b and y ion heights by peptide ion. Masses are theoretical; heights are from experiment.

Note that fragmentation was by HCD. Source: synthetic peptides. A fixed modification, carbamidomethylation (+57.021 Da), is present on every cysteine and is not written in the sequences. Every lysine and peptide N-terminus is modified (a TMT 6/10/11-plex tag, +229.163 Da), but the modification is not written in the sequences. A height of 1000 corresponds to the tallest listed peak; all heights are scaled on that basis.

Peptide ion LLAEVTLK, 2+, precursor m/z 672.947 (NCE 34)
```text
pico m/z 343.25, int. 1000 = b1;
pico m/z 456.34, int. 710 = b2;
pico m/z 376.28, int. 610 = y1;
pico m/z 656.42, int. 600 = b4;
pico m/z 590.41, int. 560 = y3;
pico m/z 689.48, int. 430 = y4;
pico m/z 527.38, int. 410 = b3;
pico m/z 889.56, int. 380 = y6;
pico m/z 1002.64, int. 360 = y7;
pico m/z 755.49, int. 320 = b5;
pico m/z 818.52, int. 290 = y5;
pico m/z 489.36, int. 260 = y2;
pico m/z 856.53, int. 170 = b6;
pico m/z 969.62, int. 90 = b7
```

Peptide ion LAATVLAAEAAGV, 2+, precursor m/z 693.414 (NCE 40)
```text
pico m/z 685.44, int. 1000 = b5;
pico m/z 798.53, int. 350 = b6;
pico m/z 586.38, int. 310 = b4;
pico m/z 869.57, int. 190 = b7;
pico m/z 175.11, int. 80 = y2;
pico m/z 485.33, int. 80 = b3;
pico m/z 940.60, int. 60 = b8;
pico m/z 414.29, int. 50 = b2;
pico m/z 118.09, int. 30 = y1;
pico m/z 246.14, int. 20 = y3;
pico m/z 1069.65, int. 20 = b9
```

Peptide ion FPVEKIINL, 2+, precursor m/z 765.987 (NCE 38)
```text
pico m/z 377.24, int. 1000 = b1;
pico m/z 1154.73, int. 560 = y8;
pico m/z 586.88, int. 490 = b6(2+);
pico m/z 643.42, int. 340 = b7(2+);
pico m/z 530.33, int. 330 = b5(2+);
pico m/z 700.44, int. 270 = b8(2+);
pico m/z 573.36, int. 170 = b3;
pico m/z 702.40, int. 120 = b4;
pico m/z 829.57, int. 110 = y5;
pico m/z 958.61, int. 80 = y6;
pico m/z 474.29, int. 50 = b2;
pico m/z 1057.68, int. 40 = y7;
pico m/z 246.14, int. 30 = y2;
pico m/z 577.87, int. 30 = y8(2+)
```

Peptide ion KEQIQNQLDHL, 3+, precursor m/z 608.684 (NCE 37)
```text
pico m/z 600.36, int. 1000 = b6(2+);
pico m/z 422.77, int. 990 = b3(2+);
pico m/z 543.34, int. 990 = b5(2+);
pico m/z 664.39, int. 910 = b7(2+);
pico m/z 778.45, int. 890 = b9(2+);
pico m/z 269.16, int. 780 = y2;
pico m/z 479.31, int. 710 = b4(2+);
pico m/z 358.74, int. 320 = b2(2+);
pico m/z 384.19, int. 200 = y3;
pico m/z 720.93, int. 160 = b8(2+);
pico m/z 844.53, int. 150 = b3;
pico m/z 294.22, int. 110 = b1(2+);
pico m/z 957.61, int. 110 = b4;
pico m/z 716.47, int. 80 = b2;
pico m/z 1085.67, int. 60 = b5;
pico m/z 497.27, int. 50 = y4;
pico m/z 1199.71, int. 50 = b6;
pico m/z 132.10, int. 40 = y1;
pico m/z 739.37, int. 20 = y6
```

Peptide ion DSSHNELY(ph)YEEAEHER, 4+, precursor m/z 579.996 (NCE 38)
```text
pico m/z 628.26, int. 1000 = b8(2+);
pico m/z 450.21, int. 720 = b6(2+);
pico m/z 175.12, int. 610 = y1;
pico m/z 506.75, int. 490 = b7(2+);
pico m/z 441.22, int. 480 = y3;
pico m/z 641.30, int. 450 = y5;
pico m/z 385.69, int. 420 = b5(2+);
pico m/z 519.26, int. 390 = b3;
pico m/z 570.26, int. 360 = y4;
pico m/z 328.66, int. 270 = b4(2+);
pico m/z 770.36, int. 260 = b5;
pico m/z 221.11, int. 230 = y3(2+);
pico m/z 304.16, int. 200 = y2;
pico m/z 899.39, int. 200 = y7;
pico m/z 629.25, int. 180 = y14(3+);
pico m/z 709.78, int. 170 = y10(2+);
pico m/z 774.31, int. 150 = y11(2+);
pico m/z 345.20, int. 120 = b1;
pico m/z 656.32, int. 110 = b4;
pico m/z 1062.45, int. 100 = y8;
pico m/z 321.15, int. 90 = y5(2+);
pico m/z 653.24, int. 80 = y9(2+)
```

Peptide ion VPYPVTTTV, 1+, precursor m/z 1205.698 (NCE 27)
```text
pico m/z 877.47, int. 1000 = y8;
pico m/z 329.24, int. 560 = b1;
pico m/z 589.35, int. 500 = b3;
pico m/z 617.35, int. 480 = y6;
pico m/z 785.48, int. 300 = b5;
pico m/z 886.52, int. 140 = b6;
pico m/z 987.57, int. 120 = b7;
pico m/z 1088.62, int. 90 = b8;
pico m/z 426.29, int. 40 = b2;
pico m/z 780.41, int. 40 = y7;
pico m/z 421.23, int. 20 = y4;
pico m/z 686.41, int. 20 = b4
```